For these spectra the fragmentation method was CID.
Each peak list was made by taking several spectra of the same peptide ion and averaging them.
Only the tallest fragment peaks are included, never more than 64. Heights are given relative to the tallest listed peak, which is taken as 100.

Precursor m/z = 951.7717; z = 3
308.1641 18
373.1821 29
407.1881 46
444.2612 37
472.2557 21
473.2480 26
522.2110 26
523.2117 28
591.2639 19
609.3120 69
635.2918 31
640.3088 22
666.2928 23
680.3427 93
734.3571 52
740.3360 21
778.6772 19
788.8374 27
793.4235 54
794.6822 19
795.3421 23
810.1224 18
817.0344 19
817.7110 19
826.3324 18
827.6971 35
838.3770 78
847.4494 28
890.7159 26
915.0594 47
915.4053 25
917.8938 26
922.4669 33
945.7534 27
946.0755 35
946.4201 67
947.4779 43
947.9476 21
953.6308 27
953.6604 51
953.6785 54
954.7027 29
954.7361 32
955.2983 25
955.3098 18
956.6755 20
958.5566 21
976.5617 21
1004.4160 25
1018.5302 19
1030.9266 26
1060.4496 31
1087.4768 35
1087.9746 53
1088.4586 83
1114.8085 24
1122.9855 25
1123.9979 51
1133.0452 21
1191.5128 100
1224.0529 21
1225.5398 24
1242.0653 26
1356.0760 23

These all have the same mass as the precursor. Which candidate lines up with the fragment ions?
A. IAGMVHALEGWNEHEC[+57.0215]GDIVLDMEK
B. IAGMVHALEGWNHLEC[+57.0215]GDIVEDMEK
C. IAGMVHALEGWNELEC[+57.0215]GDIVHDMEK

Answer: A
How many b and y ions does each candidate match? 20 for A, 14 for B and 14 for C.

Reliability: very strong
Peak identities: [(308.1641, "int VHA"), (373.1821, "b4"), (407.1881, "y3"), (444.2612, "a5"), (472.2557, "b5"), (522.2110, "y4"), (609.3120, "b6"), (635.2918, "y5"), (640.3088, "b12²⁺"), (680.3427, "b7"), (734.3571, "y6"), (793.4235, "b8"), (847.4494, "y7"), (917.8938, "b16²⁺"), (922.4669, "b9"), (945.7534, "p-H2O³⁺"), (946.0755, "p-NH3³⁺"), (946.4201, "b17²⁺"), (1030.9266, "y17²⁺"), (1060.4496, "b19²⁺"), (1087.4768, "y18²⁺"), (1087.9746, "y18²⁺ isotope"), (1088.4586, "y18²⁺ 2nd isotope"), (1122.9855, "y19²⁺"), (1191.5128, "y20²⁺"), (1224.0529, "b22²⁺")]